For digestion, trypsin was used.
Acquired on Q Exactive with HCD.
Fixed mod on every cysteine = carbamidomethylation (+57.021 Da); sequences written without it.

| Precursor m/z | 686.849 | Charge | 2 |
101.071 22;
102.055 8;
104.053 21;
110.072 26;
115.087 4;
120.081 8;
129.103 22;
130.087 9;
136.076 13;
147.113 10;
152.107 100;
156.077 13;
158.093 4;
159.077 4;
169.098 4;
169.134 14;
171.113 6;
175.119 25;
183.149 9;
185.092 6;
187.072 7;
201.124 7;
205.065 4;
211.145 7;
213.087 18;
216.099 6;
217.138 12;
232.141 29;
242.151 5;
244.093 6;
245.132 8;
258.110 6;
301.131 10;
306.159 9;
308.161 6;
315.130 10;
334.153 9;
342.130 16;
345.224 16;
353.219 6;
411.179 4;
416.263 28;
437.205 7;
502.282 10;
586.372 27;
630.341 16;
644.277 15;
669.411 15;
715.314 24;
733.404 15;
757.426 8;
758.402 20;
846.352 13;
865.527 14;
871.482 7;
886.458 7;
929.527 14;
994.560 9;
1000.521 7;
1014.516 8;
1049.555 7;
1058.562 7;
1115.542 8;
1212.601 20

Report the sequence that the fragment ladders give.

Precursor m/z 686.849 at 2+ works out to 1371.683 Da neutral mass.

y ions read from the C-terminal end; the starting point is water plus a proton (19.018):
y1 175.119: +156.101 = R
y2 232.141: +57.022 = G
y3 345.224: +113.083 = L/I
y4 416.263: +71.039 = A
y6 586.372: +170.109 = a gap that fits A + V, or G + L/I (order open)
y7 733.404: +147.032 = M(+15.99)
y(n) 929.527: +196.123 = a gap that fits P + V (order open)
y(n) 1058.562: +129.035 = E
MH+ minus the last y ion: 314.13 = a gap that fits Q + W (order open)

The b series is read from the N-terminus and starts from a proton (1.007):
b(n) 187.072: +186.065 = a gap that fits W, or A + D, or E + G (order open)
b(n) 315.130: +128.058 = Q

So far the sequence reads <gap 186.065>QE<gap 196.123>M(+15.99)<gap 170.109>ALGR, with masses in place of the unread parts. Each L may be isoleucine.

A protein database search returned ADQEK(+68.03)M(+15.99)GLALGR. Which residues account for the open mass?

AD accounts for the 186.065 gap (calc. 186.064).
K(+68.03) accounts for the 196.123 gap (calc. 196.121).
GL accounts for the 170.109 gap (calc. 170.106).
The whole peptide comes to 1371.682 Da, against 1371.683 measured.

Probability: 0.99
Fragment ions:
232.141,y2
416.263,y4
586.372,y6
175.119,y1
101.071,imm Q
104.053,imm M
345.224,y3
733.404,y7
865.527,y8-64
929.527,y8
315.130,b3
102.055,imm E
1058.562,y9
187.072,b2
242.151,int GLA
159.077,a2
158.093,y1-17